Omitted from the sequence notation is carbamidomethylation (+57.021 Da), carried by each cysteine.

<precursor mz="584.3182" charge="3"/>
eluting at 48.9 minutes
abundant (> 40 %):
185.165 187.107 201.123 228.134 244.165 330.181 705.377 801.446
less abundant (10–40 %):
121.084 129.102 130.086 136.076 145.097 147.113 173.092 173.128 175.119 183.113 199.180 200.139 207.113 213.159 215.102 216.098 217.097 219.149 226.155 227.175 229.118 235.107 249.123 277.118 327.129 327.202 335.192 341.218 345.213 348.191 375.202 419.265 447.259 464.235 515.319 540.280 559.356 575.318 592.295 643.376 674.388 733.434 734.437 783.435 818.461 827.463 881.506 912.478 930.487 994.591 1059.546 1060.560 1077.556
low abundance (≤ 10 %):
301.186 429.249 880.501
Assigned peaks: 147.113 y1+ | 244.165 y2+ | 345.213 y3+ | 515.319 y5+ | 643.376 y6+ | 801.446 y8+ | 930.487 y9+ | 1077.556 y10+ | 235.107 b2+ | 348.191 b3+ | 447.259 b4+ | 575.318 b5+ | 674.388 b6+ | 129.102 y1-H2O+ | 130.086 y1-NH3+ | 226.155 y2-H2O+ | 327.202 y3-H2O+ | 783.435 y8-H2O+ | 912.478 y9-H2O+ | 1059.546 y10-H2O+ | 217.097 b2-H2O+ | 330.181 b3-H2O+ | 429.249 b4-H2O+ | 207.113 a2+ | 419.265 a4+ | 341.218 int. LVQ | 375.202 int. QVF
Likeliest peptide: FSLVQVFEGTQGLTPK
Posterior probability: 99%
Backbone bonds with an ion: 12 of 15
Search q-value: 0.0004
Species: Coprothermobacter proteolyticus
Precursor neutral mass: 1749.933 Da
Residues the ladder does not order: F1-S2, G9-T10, G12-L13

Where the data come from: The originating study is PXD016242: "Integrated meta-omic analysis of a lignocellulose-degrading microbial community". The sample: organism: SEM1b microbial consortium (Ruminiclostridium thermocellum, Coprothermobacter proteolyticus, Methanothermobacter thermautotrophicus and others); material: cells from culture; medium: spruce cellulose medium; time: 13 h. The proteins underwent trypsin digestion. Precursors were fragmented using HCD; instrument: Q Exactive.